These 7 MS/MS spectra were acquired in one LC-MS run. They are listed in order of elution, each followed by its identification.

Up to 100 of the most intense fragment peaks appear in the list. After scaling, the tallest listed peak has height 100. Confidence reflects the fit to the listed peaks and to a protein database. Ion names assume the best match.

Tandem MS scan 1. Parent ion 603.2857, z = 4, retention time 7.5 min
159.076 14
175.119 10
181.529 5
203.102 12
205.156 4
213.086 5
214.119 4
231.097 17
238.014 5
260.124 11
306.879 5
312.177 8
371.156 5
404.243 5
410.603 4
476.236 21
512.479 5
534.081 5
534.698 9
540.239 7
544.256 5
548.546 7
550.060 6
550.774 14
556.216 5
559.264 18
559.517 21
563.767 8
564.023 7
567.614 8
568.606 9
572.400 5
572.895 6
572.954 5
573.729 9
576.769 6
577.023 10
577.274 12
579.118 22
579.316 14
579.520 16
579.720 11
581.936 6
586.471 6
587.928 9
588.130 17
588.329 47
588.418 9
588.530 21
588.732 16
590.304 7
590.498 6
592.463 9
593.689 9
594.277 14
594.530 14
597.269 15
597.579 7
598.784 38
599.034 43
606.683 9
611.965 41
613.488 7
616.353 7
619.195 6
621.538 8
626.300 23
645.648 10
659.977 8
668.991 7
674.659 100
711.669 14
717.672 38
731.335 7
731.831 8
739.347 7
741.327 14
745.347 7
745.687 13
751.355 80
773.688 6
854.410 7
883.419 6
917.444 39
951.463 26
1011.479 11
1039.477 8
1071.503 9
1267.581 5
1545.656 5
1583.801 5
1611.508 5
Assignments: {"175.12": "y(1)", "312.18": "y(2)", "626.30": "y(5)", "741.33": "y(6)", "854.41": "y(7)", "951.46": "y(8)", "476.24": "y(8)++", "917.44": "y(16)++", "611.97": "y(16)+++", "645.65": "y(17)+++", "1011.48": "y(18)++", "674.66": "y(18)+++", "717.67": "y(19)+++", "751.36": "y(20)+++", "563.77": "y(20)++++", "159.08": "b(2)", "260.12": "b(3)", "371.16": "b(4)-H2O", "598.78": "p-H2O++++", "599.03": "p-NH3++++", "203.10": "internal-TE-CO", "213.09": "internal-TE-H2O", "231.10": "internal-TE", "564.02": "y(20)++++ M+1"}
Sequences that fit:
1. SATESTPGERGEEKPLDGQEHR (0.99)

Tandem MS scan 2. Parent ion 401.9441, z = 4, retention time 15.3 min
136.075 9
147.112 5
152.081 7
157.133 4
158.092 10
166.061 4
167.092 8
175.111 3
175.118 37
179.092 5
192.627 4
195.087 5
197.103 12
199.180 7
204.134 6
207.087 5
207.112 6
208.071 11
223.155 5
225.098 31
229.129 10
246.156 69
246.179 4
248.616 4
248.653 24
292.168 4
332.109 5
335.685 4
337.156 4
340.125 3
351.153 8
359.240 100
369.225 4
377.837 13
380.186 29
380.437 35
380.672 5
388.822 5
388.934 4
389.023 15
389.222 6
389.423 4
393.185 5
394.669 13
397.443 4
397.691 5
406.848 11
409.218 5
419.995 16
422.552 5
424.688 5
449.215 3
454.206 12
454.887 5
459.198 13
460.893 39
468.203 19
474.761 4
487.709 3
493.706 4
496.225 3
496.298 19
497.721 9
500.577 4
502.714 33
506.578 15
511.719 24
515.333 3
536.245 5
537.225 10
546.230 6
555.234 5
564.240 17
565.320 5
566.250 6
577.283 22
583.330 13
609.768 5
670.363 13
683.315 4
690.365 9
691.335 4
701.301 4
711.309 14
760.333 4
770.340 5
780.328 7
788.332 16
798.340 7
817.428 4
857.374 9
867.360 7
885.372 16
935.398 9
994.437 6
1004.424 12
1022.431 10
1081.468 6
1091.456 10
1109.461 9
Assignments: {"175.12": "y(1)", "246.16": "y(2)", "359.24": "y(3)", "496.30": "y(4)", "248.65": "y(4)++", "583.33": "y(5)", "292.17": "y(5)++", "670.36": "y(6)", "335.69": "y(6)++", "817.43": "y(7)", "409.22": "y(7)++", "422.55": "y(10)+++", "460.89": "y(11)+++", "506.58": "y(12)+++", "380.19": "y(12)++++", "225.10": "b(2)", "340.13": "b(3)", "496.23": "b(4)", "248.62": "b(4)++", "788.33": "b(6)", "394.67": "b(6)++", "935.40": "b(7)", "468.20": "b(7)++", "1022.43": "b(8)", "511.72": "b(8)++", "1109.46": "b(9)", "555.23": "b(9)++", "158.09": "y(1)-NH3", "229.13": "y(2)-NH3", "565.32": "y(5)-H2O", "207.09": "b(2)-H2O", "459.20": "b(7)-H2O++", "1004.42": "b(8)-H2O", "502.71": "b(8)-H2O++", "1091.46": "b(9)-H2O", "546.23": "b(9)-H2O++", "197.10": "a(2)", "760.33": "a(6)", "994.44": "a(8)", "1081.47": "a(9)", "397.44": "p-H2O++++", "397.69": "p-NH3++++", "449.22": "internal-RYE", "564.24": "internal-DRYE", "136.08": "Imm-Y", "380.44": "y(12)++++ M+1"}
Sequences that fit:
1. SHDRYEFSSHIAR (0.99)

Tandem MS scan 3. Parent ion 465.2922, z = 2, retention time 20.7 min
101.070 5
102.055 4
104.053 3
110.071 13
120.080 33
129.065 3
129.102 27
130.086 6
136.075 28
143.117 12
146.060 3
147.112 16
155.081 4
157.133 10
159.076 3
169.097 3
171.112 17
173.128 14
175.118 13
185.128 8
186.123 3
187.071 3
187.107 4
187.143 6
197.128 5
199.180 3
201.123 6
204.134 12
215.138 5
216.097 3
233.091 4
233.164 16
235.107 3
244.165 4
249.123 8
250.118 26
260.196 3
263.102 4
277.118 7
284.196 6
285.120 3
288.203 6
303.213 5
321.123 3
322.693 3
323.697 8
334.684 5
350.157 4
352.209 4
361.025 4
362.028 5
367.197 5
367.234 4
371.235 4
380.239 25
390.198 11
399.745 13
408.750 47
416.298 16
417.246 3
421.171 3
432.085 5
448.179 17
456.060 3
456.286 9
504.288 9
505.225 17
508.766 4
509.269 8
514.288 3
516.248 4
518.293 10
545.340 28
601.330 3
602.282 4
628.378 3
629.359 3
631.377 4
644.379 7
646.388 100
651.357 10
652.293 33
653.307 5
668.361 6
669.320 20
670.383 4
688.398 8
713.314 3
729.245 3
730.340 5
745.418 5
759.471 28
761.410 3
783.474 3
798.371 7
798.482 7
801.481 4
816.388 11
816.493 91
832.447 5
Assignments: {"147.11": "y(1)", "303.21": "y(2)", "416.30": "y(3)", "545.34": "y(4)", "646.39": "y(5)", "323.70": "y(5)++", "759.47": "y(6)", "380.24": "y(6)++", "816.49": "y(7)", "408.75": "y(7)++", "171.11": "b(2)", "284.20": "b(3)", "514.29": "b(5)", "783.47": "b(7)", "129.10": "y(1)-H2O", "130.09": "y(1)-NH3", "628.38": "y(5)-H2O", "629.36": "y(5)-NH3", "371.24": "y(6)-H2O++", "798.48": "y(7)-H2O", "399.75": "y(7)-H2O++", "367.23": "b(4)-H2O", "143.12": "a(2)", "456.29": "p-H2O++", "187.14": "internal-LT-CO", "197.13": "internal-LT-H2O", "215.14": "internal-LT", "102.06": "Imm-E"}
Sequences that fit:
1. LGLTEIRK (0.99)

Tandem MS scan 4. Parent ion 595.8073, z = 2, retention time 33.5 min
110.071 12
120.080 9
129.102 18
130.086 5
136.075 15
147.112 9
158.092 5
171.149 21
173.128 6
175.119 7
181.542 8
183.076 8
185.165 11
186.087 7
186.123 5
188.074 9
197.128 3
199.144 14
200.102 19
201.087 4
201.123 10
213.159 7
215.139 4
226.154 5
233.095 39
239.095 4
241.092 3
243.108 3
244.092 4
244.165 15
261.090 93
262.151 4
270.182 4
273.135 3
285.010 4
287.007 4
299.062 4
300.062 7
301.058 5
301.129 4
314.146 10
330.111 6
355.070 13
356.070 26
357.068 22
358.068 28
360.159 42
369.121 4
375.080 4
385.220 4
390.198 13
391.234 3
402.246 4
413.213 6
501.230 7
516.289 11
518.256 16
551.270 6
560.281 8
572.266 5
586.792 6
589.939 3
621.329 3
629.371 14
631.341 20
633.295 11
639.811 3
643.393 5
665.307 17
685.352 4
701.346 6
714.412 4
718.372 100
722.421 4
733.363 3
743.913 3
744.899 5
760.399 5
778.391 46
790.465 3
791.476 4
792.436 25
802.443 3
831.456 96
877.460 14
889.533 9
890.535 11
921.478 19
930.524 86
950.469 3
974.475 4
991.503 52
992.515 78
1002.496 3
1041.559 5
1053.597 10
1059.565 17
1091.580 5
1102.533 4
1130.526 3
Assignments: {"147.11": "y(1)", "390.20": "y(3)", "518.26": "y(4)", "631.34": "y(5)", "718.37": "y(6)", "831.46": "y(7)", "930.52": "y(8)", "1059.57": "y(9)", "261.09": "b(2)", "360.16": "b(3)", "129.10": "y(1)-H2O", "130.09": "y(1)-NH3", "501.23": "y(4)-NH3", "701.35": "y(6)-NH3", "1041.56": "y(9)-H2O", "233.10": "a(2)", "173.13": "internal-IS-CO", "185.17": "internal-VI-CO", "201.12": "internal-IS", "213.16": "internal-VI", "243.11": "internal-QN", "244.09": "internal-NE"}
Sequences that fit:
1. MEVISLQNEK (0.99)

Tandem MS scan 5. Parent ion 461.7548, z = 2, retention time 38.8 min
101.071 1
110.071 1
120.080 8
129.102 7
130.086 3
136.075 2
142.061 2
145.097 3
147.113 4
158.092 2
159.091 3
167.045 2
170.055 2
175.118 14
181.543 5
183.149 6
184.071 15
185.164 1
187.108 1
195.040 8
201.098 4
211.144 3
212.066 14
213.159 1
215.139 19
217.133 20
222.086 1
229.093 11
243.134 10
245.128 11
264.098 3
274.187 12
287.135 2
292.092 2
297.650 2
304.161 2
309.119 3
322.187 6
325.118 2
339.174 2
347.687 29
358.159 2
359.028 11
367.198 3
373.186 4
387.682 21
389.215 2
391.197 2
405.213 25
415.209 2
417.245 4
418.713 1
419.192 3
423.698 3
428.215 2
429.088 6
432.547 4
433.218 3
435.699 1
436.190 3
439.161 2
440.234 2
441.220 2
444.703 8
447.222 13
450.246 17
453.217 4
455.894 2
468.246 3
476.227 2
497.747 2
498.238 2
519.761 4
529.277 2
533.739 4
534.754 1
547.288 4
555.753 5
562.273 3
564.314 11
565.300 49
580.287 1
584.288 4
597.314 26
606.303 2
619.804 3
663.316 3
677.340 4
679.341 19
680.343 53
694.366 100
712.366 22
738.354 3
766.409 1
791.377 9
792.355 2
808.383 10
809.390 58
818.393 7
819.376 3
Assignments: {"147.11": "y(1)", "367.20": "y(3)", "468.25": "y(4)", "565.30": "y(5)", "712.37": "y(6)", "405.21": "y(7)++", "211.14": "b(2)", "129.10": "y(1)-H2O", "130.09": "y(1)-NH3", "547.29": "y(5)-H2O", "183.15": "a(2)", "419.19": "internal-PTGY", "663.32": "internal-PFPTGY", "120.08": "Imm-F", "136.08": "Imm-Y"}
Sequences that fit:
1. LPFPTGYK (0.99)
Probable second peptide in the scan: IEDFLER, 2+, precursor 461.24. Ions: y(1) 175.12, b(2) 243.13, y(2) 304.16, b(3) 358.16, y(3) 417.25, y(4) 564.31, y(5) 679.34, y(6) 808.38

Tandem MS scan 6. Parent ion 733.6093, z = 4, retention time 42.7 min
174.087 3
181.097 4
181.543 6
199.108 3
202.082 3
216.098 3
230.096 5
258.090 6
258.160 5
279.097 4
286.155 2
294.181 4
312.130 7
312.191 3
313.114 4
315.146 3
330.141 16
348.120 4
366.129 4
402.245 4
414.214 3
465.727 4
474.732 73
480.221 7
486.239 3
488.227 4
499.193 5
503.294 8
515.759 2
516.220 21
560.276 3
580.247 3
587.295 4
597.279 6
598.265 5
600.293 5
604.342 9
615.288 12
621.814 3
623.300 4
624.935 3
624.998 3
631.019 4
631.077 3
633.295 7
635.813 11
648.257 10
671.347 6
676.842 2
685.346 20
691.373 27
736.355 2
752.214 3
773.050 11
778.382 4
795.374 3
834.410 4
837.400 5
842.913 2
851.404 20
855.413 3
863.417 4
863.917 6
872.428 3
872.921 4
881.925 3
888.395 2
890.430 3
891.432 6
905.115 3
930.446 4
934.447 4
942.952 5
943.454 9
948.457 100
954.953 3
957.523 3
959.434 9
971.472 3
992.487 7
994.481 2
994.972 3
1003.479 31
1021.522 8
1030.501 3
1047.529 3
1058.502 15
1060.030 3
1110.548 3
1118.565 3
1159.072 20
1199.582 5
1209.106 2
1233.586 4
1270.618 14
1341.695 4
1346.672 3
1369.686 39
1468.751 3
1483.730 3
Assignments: {"402.25": "y(3)", "503.29": "y(4)", "604.34": "y(5)", "691.37": "y(6)", "851.40": "y(7)", "948.46": "y(8)", "474.73": "y(8)++", "1047.53": "y(9)", "1118.57": "y(10)", "1233.59": "y(11)", "1346.67": "y(12)", "1483.73": "y(13)", "954.95": "y(17)++", "1003.48": "y(18)++", "1060.03": "y(19)++", "1110.55": "y(20)++", "1159.07": "y(21)++", "773.05": "y(21)+++", "202.08": "b(2)", "330.14": "b(3)", "516.22": "b(4)", "615.29": "b(5)", "942.95": "b(17)++", "992.49": "b(18)++", "930.45": "y(8)-H2O", "465.73": "y(8)-H2O++", "1030.50": "y(9)-NH3", "994.48": "y(18)-H2O++", "994.97": "y(18)-NH3++", "312.13": "b(3)-H2O", "313.11": "b(3)-NH3", "499.19": "b(4)-NH3", "597.28": "b(5)-H2O", "598.27": "b(5)-NH3", "795.37": "b(7)-H2O", "934.45": "b(17)-NH3++", "174.09": "a(2)", "488.23": "a(4)", "587.30": "a(5)", "181.10": "internal-PT-H2O", "199.11": "internal-PT", "216.10": "internal-SQ", "230.10": "internal-PC[Carbamidomethyl]-CO", "258.09": "internal-PC[Carbamidomethyl]", "258.16": "internal-WV-CO", "286.16": "internal-WV", "294.18": "internal-PTL-H2O", "312.19": "internal-PTL", "315.15": "internal-QW", "414.21": "internal-QWV", "943.45": "b(17)++ M+1"}
Sequences that fit:
1. NSQWVPTLPNSSHHLDAVPC[Carbamidomethyl]STTINR (0.99)

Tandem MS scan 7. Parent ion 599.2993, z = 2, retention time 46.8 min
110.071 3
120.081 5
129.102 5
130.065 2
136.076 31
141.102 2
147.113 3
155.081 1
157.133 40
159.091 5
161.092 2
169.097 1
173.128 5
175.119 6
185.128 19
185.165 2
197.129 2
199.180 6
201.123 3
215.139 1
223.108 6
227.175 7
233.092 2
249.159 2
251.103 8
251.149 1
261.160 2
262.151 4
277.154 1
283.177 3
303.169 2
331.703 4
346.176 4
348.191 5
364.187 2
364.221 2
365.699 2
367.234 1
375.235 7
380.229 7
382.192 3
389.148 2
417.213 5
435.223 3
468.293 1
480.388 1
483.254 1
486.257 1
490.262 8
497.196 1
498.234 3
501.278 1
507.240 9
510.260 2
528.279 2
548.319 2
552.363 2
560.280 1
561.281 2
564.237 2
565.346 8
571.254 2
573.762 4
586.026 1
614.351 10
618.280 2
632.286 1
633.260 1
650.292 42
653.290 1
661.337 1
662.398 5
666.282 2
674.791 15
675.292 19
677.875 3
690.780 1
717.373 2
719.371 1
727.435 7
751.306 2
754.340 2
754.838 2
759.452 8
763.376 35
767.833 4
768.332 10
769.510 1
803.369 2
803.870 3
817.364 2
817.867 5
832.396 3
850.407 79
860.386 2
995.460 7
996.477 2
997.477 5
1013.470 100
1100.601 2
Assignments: {"175.12": "y(1)", "262.15": "y(2)", "375.24": "y(3)", "490.26": "y(4)", "650.29": "y(5)", "763.38": "y(6)", "382.19": "y(6)++", "850.41": "y(7)", "1013.47": "y(8)", "507.24": "y(8)++", "185.13": "b(2)", "348.19": "b(3)", "435.22": "b(4)", "632.29": "y(5)-H2O", "633.26": "y(5)-NH3", "832.40": "y(7)-H2O", "995.46": "y(8)-H2O", "498.23": "y(8)-H2O++", "417.21": "b(4)-H2O", "157.13": "a(2)", "173.13": "internal-SL-CO", "201.12": "internal-SL", "223.11": "internal-YS-CO", "233.09": "internal-YS-H2O", "249.16": "internal-IY-CO", "251.10": "internal-YS", "277.15": "internal-IY", "346.18": "internal-IYS-H2O", "364.19": "internal-IYS", "389.15": "internal-LC[Carbamidomethyl]D", "136.08": "Imm-Y"}
Sequences that fit:
1. AIYSLC[Carbamidomethyl]DLSR (0.99)

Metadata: Material from Homo sapiens was analysed. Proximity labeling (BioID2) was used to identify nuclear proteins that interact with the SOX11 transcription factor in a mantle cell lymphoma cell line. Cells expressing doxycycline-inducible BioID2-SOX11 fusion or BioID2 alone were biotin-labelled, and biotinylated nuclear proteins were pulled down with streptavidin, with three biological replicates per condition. Sample details: strain: JVM2; material: nuclear protein extract; genotype: BioID2-SOX11 fusion; treatment: doxycycline 0.1 ug/mL and biotin 50 uM; time: 24 h; extract: streptavidin pull-down of biotinylated proteins. Digestion of the proteins employed trypsin. Fragmentation by HCD; spectra measured on Orbitrap Fusion Lumos.